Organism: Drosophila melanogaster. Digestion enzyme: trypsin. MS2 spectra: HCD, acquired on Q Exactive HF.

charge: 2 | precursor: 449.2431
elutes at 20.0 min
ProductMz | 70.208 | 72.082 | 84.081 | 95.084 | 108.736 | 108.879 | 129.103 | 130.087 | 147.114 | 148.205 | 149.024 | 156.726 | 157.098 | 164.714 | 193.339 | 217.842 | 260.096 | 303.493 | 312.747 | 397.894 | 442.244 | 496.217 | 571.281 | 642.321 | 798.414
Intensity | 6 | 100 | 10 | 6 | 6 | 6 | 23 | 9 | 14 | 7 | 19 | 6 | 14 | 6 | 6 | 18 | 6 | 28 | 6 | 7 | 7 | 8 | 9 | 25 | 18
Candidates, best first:
1. VGVAEHSAK, probability 99%
Monoisotopic mass: 896.4716 Da
Precursor error: +0.1 ppm
Share of listed intensity explained: 62%
Bonds covered: 6 of 8
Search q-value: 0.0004
Neutral mass: 896.472 Da
Fragment ions: 72.082 (imm V) | 84.081 (imm K-NH3) | 129.103 (a2) | 130.087 (y1-NH3) | 147.114 (y1) | 157.098 (b2) | 442.244 (y4) | 571.281 (y5) | 642.321 (y6) | 798.414 (y8)